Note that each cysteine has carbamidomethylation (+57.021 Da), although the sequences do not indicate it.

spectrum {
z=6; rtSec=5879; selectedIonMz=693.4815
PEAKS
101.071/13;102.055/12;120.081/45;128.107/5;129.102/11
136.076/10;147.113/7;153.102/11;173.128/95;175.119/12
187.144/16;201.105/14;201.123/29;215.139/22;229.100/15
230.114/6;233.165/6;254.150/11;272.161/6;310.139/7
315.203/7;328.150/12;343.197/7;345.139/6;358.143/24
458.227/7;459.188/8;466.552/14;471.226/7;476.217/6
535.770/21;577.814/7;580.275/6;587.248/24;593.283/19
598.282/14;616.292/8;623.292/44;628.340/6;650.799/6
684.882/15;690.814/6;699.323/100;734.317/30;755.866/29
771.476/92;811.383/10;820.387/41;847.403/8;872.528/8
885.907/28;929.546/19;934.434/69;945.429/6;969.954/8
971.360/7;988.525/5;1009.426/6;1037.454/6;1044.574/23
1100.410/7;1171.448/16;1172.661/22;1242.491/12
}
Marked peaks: {"y1 +R": 175.119, "y8^2+": 535.770, "y9^2+ +D": 593.283, "y10^2+ +D": 650.799, "y11^2+ +P": 699.323, "y11^3+": 466.552, "y12^2+ +L": 755.866, "y13^2+ +E": 820.387, "y14^2+ +M": 885.907, "y15^3+ +P": 623.292, "y16^2+ +A": 969.954, "b2 +TV": 201.123, "b8": 934.434, "y11-NH3^2+": 690.814, "y13-H2O^2+": 811.383, "a2": 173.128, "int(PM-CO)": 201.105, "int(PM)": 229.100, "int(PTE-H2O)": 310.139, "int(PTE)": 328.150, "int(PME)": 358.143, "int(PTEM)": 459.188, "int(PMEL)": 471.226, "int(PTEMQ)": 587.248, "int(PTEMQF)": 734.317, "imm Q": 101.071, "imm E": 102.055, "imm F": 120.081}
Best hit: TVPTEMQFLASSEGGHTEDAEAPMELPDDSKEEEHRR, 90%
Calculated monoisotopic mass: 4154.8433 Da; Precursor error: +0.5 ppm; Share of listed intensity explained: 63%; Bonds covered: 12 of 36; Source protein: Na(+)/dicarboxylate cotransporter 3 (Slc13a3, Q91Y63); Species: Mus musculus; Observed mass: 4154.845 Da
Another precursor seems to contribute: LTGADGTPPGFLLK [z=2] - y1 147.113, b2 215.139, b3 272.161, b4 343.197, b5 458.227, b7 616.292, y7 771.476, y8 872.528, y9 929.546, y10 1044.574

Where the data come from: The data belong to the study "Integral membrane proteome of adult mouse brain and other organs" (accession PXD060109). Taxonomy: Mus musculus. Conditions of this sample: genotype: wild type; material: kidney; extract: integral membrane fraction (carbonate-extracted); time: adult. Digestion protease: trypsin.